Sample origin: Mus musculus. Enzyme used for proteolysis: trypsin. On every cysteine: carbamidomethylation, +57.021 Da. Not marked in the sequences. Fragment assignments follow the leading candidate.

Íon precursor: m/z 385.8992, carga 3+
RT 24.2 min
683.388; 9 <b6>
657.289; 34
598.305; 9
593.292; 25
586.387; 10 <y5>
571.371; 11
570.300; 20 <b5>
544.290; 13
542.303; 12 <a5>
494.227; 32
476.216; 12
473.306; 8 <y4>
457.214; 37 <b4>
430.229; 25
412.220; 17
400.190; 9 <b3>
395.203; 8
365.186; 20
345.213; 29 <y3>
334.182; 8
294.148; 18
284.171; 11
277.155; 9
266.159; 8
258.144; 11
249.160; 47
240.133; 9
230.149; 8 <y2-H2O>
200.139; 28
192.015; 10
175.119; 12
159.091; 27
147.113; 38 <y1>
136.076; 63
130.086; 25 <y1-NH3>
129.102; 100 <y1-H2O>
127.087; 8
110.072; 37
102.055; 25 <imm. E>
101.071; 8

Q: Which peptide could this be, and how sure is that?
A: RNEGIIKPTK, confident

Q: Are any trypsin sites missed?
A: 1 missed, following R1.

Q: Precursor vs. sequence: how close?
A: The calculated m/z is 385.8997, so the error is -1.2 ppm.

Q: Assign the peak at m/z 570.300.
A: The signal at m/z 570.300 is annotated b5: the first 5 residues (RNEGI), charge 1+.